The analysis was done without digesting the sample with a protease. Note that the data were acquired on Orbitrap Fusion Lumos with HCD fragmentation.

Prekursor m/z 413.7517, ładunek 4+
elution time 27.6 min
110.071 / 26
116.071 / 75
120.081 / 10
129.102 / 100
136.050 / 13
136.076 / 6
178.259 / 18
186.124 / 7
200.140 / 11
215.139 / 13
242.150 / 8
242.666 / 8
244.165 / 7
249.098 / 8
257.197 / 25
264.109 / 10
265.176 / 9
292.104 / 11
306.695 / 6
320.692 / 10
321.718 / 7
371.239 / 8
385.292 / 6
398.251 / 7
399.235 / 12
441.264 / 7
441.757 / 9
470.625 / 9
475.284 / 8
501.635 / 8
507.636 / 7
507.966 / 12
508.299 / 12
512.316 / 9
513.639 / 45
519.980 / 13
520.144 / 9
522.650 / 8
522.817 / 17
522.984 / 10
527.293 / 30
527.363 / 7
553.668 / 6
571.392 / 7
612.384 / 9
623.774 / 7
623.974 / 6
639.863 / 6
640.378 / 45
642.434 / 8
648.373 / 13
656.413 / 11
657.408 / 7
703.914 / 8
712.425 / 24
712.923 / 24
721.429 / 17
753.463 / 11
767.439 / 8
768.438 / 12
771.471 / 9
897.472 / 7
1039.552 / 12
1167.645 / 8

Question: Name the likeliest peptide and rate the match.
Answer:
  LERIQIQEAAKKKP, 0.99

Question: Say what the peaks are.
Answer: {"116.071": "y1", "244.165": "y2", "571.392": "y5", "642.434": "y6", "321.718": "y6++", "771.471": "y7", "470.625": "y12+++", "513.639": "y13+++", "399.235": "b3", "512.316": "b4", "640.378": "b5", "320.692": "b5++", "753.463": "b6", "441.264": "b7++", "441.757": "y8-NH3++", "215.139": "a2", "371.239": "a3", "612.384": "a5", "385.292": "KKK internal", "398.251": "RIQ internal", "527.293": "ERIQ internal"}

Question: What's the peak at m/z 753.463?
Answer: m/z 753.463 is labelled b6, which refers to the first 6 residues (LERIQI), charge 1+.

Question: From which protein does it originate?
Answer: Testican-2 (SPOCK2, Q92563), residues 317 to 330.